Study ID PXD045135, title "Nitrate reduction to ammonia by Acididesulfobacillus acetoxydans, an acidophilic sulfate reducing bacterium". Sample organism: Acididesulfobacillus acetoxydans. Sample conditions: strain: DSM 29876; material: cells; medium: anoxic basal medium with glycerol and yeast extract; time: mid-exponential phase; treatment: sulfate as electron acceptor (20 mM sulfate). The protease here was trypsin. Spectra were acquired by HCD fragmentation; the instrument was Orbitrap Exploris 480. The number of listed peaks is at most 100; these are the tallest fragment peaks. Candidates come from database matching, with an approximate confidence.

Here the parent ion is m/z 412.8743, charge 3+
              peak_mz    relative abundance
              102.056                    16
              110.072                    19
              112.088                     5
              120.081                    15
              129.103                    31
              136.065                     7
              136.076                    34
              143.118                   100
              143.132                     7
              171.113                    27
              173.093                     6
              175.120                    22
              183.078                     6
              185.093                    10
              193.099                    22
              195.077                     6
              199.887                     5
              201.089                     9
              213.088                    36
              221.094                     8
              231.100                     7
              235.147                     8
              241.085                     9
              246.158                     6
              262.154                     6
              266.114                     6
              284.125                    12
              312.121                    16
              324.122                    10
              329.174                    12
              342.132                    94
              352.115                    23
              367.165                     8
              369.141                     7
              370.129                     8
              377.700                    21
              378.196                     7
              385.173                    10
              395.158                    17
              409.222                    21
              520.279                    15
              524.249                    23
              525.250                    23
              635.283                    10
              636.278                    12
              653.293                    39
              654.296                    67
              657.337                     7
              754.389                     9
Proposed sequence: GYVYPHHHAR
Estimated probability: 99%
Alternative assignments: none in contention
PTMs: none | From protein: N-acyl-L-amino acid amidohydrolase (DEACI_0801, A0A8S0X6S2) | Residues: 409-418 | Precursor neutral mass: 1235.601 Da
Ion assignments: 110.072 [immonium H]; 112.088 [immonium R-NH3]; 136.076 [immonium Y]; 175.120 [y1]; 193.099 [a2]; 221.094 [b2]; 246.158 [y2]; 329.174 [y5(2+)]; 377.700 [y6(2+)]; 520.279 [y4]; 657.337 [y5]; 754.389 [y6]